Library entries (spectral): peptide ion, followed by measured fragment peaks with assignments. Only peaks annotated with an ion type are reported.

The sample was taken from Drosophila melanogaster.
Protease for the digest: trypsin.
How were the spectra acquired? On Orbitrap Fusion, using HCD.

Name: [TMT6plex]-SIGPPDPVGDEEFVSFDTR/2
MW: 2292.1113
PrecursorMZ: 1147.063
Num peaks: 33
155.081 3 internal GP
175.118 11 y1
230.169 33 whole tag
259.139 6 y2-NH3
276.166 100 y2
289.206 18 a1
310.139 11 internal PPD
317.201 61 b1
369.175 6 internal DPVG
402.290 27 a2
412.274 5 b2-H2O
430.285 36 b2
459.311 4 a3
487.306 44 b3
538.260 3 y4
584.359 6 b4
625.292 8 y5
627.260 5 internal PVGDEE
724.360 4 y6
796.438 66 b6
871.429 14 y7
903.909 5 y16(2+)
992.559 6 b8
1000.470 9 y8
1111.500 4 y9-H2O
1129.512 29 y9
1164.604 5 b10
1301.559 9 y11
1400.629 3 y12
1479.669 7 y13-H2O
1497.680 72 y13
1709.759 5 y15
1863.834 4 y17
Confidence: 99%

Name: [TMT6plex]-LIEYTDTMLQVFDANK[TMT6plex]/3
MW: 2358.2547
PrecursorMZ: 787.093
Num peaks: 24
120.081 29 F immonium
136.075 34 Y immonium
217.081 7 internal TD
230.169 78 whole tag
242.149 20 internal LQ
263.102 11 internal FD
343.253 17 b1
376.274 63 y1
456.337 25 b2
473.290 12 y2-NH3
490.317 55 y2
561.353 71 y3
585.379 53 b3
676.381 54 y4
748.442 46 b4
823.449 100 y5
849.489 28 b5
922.515 27 y6
964.516 69 b6
1037.569 11 a7
1047.552 52 b7-H2O
1065.562 81 b7
1178.591 17 b8-H2O
1196.603 37 b8
Confidence: 99%

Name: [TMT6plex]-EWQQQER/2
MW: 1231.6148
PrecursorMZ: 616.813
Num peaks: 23
158.092 25 y1-NH3
159.091 15 W immonium
175.119 100 y1
230.170 70 whole tag
257.124 12 internal QQ
287.134 13 y2-NH3
304.161 10 y2
315.144 14 internal WQ
331.217 41 a1
359.212 82 b1
432.219 12 y3
517.296 18 a2
545.291 69 b2
560.278 14 y4
608.301 15 p-NH3(2+)
645.355 20 a3
673.349 90 b3
688.336 21 y5
773.413 17 a4
801.408 51 b4
874.415 86 y6
901.472 10 a5
929.467 26 b5
Confidence: 99%

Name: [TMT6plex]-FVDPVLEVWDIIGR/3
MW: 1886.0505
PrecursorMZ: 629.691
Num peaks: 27
120.081 11 F immonium
159.091 14 W immonium
175.118 15 y1
215.113 6 y2-NH3
215.138 7 internal LE-CO
230.170 20 whole tag
232.140 9 y2
243.133 11 internal LE
302.112 16 internal WD
345.223 13 y3
377.237 10 b1
401.180 7 internal VWD
458.307 44 y4
476.305 17 b2
573.333 34 y5
591.332 100 b3
688.384 40 b4
759.413 50 y6
759.458 19 a5
787.453 62 b5
858.480 19 y7
900.537 7 b6
987.523 13 y8
988.527 14 y8 iso1
1029.580 11 b7
1030.578 13 b7 iso1
1100.607 11 y9
Confidence: 99%

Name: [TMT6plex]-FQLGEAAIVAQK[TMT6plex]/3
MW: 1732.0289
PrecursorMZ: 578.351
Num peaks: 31
143.118 3 internal LG-CO
171.113 3 internal LG
185.165 4 internal IV-CO
187.071 10 internal GE
213.159 3 internal IV
230.170 19 whole tag
244.157 5 y2-NH3(2+)
252.670 2 y2(2+)
258.108 5 internal GEA
376.275 48 y1
377.238 5 b1
486.323 4 y2-H2O
487.307 14 y2-NH3
504.333 53 y2
505.296 22 b2
575.370 88 y3
590.385 3 a3
618.380 25 b3
657.412 3 y4-NH3
674.438 52 y4
675.401 21 b4
776.449 7 a5
787.522 8 y5
804.444 73 b5
847.486 5 a6
858.560 2 y6
875.481 60 b6
918.523 7 a7
946.518 100 b7
1031.605 2 a8
1059.601 19 b8
Confidence: 99%

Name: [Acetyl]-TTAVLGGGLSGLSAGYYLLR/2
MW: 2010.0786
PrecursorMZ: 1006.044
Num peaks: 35
136.075 5 Y immonium
175.119 17 y1
227.102 34 b2-H2O
245.112 10 b2
271.176 5 y2-NH3
288.154 6 a3
288.202 5 y2
298.139 58 b3-H2O
316.149 100 b3
384.154 4 internal GYY
384.259 3 y3-NH3
387.223 3 a4
401.285 5 y3
415.217 53 b4
528.301 11 b5
564.349 8 y4
585.323 5 b6
642.343 4 b7
699.366 4 b8
727.411 3 y5
784.433 11 y6
855.470 9 y7
942.502 15 y8
1055.586 5 y9
1112.606 16 y10
1199.637 21 y11
1312.721 4 y12
1369.743 7 y13
1370.747 8 y13 iso1
1426.763 9 y14
1427.767 11 y14 iso1
1483.785 22 y15
1484.788 30 y15 iso1
1596.869 9 y16
1597.871 15 y16 iso1
Confidence: 99%